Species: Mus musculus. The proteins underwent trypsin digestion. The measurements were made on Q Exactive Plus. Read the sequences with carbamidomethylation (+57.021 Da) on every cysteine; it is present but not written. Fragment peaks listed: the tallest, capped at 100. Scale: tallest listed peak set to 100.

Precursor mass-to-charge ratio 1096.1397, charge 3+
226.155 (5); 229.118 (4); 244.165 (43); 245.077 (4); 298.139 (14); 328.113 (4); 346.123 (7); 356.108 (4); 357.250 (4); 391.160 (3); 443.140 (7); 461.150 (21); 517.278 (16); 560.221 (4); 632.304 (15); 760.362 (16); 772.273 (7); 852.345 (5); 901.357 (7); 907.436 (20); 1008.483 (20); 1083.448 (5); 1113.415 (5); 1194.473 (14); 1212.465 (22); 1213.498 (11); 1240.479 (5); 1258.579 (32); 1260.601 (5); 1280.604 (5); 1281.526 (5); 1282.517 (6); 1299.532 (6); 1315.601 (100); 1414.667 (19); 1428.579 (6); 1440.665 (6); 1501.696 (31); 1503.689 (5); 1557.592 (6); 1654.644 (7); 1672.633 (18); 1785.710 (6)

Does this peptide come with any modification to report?
Yes. To report: oxidation on M10.

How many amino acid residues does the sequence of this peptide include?
29 residues.

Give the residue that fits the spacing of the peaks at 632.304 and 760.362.
The gap comes to 128.058. The residue that fits is glutamine (Q), residue mass 128.059.

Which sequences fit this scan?
ESESSDHPPM(ox)VSEEDISVGYSTFQDCLPK 99%

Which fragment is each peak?
y2-18 226.155
internal-DI 229.118
y2 244.165
internal-ED 245.077
b3-18 328.113
b3 346.123
y3 357.250
internal-FQD 391.160
internal-SEED 461.150
y4 517.278
y5 632.304
y6 760.362
b7 772.273
y7 907.436
y8 1008.483
b10 1113.415
b11-18 1194.473
y10 1258.579
b12 1299.532
y11 1315.601
y12 1414.667
y13 1501.696
b14 1557.592
b15 1672.633
b16 1785.710